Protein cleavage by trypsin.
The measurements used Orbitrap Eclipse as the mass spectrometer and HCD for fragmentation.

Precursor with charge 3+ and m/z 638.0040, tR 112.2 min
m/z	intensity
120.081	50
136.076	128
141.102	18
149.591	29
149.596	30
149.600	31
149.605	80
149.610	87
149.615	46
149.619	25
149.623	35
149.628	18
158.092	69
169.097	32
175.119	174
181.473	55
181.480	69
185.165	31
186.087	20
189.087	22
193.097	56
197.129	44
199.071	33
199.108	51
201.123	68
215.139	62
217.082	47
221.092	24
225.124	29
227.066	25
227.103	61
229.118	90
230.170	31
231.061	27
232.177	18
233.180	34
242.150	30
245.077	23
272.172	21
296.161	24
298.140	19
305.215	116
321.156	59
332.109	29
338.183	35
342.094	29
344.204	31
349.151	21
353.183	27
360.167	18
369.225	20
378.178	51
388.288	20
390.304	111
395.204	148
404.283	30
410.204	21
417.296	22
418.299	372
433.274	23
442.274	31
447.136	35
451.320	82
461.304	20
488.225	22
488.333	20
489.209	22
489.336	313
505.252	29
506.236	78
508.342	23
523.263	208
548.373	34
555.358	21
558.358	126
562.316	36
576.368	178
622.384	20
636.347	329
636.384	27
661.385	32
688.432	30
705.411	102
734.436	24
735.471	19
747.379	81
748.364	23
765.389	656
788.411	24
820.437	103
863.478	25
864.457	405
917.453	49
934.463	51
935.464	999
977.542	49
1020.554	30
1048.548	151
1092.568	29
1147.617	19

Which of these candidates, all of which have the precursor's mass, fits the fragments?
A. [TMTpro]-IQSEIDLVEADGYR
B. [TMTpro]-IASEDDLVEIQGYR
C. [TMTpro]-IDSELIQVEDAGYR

Option B.

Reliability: confident, 99%
Interpreted peaks: 136.076 immonium Y; 158.092 y1-17; 175.119 y1; 186.087 internal QG; 189.087 internal SE-28; 193.097 internal GY-28; 199.071 internal SE-18; 201.123 internal DL-28; 217.082 internal SE; 221.092 internal GY; 227.066 internal ED-18; 229.118 internal DL; 231.061 internal DD; 242.150 internal IQ; 245.077 internal ED; 305.215 intact tag; 321.156 y2-17; 332.109 internal SED; 338.183 y2; 349.151 internal QGY; 378.178 y3-17; 390.304 a1; 395.204 y3; 418.299 b1; 447.136 internal SEDD; 489.336 b2; 505.252 y4-18; 506.236 y4-17; 523.263 y4; 548.373 a3; 558.358 b3-18; 576.368 b3; 636.347 y5; 705.411 b4; 747.379 y6-18; 748.364 y6-17; 765.389 y6; 820.437 b5; 864.457 y7; 917.453 b6-18; 935.464 b6; 977.542 y8; 1020.554 a7; 1048.548 b7; 1092.568 y9; 1147.617 b8